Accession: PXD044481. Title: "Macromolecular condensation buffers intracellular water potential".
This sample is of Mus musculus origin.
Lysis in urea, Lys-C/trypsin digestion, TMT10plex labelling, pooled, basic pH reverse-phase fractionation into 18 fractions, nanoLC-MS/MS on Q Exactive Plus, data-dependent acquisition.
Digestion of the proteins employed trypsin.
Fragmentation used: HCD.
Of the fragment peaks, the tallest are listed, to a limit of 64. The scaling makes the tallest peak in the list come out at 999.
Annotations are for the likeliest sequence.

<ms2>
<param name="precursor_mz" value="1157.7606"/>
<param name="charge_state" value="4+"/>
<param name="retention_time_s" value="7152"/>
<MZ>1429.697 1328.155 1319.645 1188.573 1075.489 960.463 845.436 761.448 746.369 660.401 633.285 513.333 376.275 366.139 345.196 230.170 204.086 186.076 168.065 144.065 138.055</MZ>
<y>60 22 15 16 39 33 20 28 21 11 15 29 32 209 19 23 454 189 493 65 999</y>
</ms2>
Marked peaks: 376.275 y1 +K(tmt) | 513.333 y2 +H | 660.401 y3 +F | 761.448 y4 +T | 345.196 b1 +(tmt)-D | 633.285 b3 +QC(cam) | 746.369 b4 +I | 845.436 b5 +V | 960.463 b6 +D | 1075.489 b7 +D | 1188.573 b8 +I | 138.055 HexNAc fragment oxonium | 144.065 HexNAc fragment oxonium | 168.065 HexNAc-2H2O oxonium | 186.076 HexNAc-H2O oxonium | 204.086 HexNAc oxonium | 366.139 HexHexNAc oxonium | 1328.155 Y0^2+ | 1429.697 Y1^2+ | 230.170 tag ion
Proposed peptide: (tmt)-DQC(cam)IVDDITYNVNDTFHK(tmt) with an N-glycan of about 1972 Da, composition not settled, taking the precursor as the M+1 isotope peak - 90%
Measured neutral mass: 4627.013 Da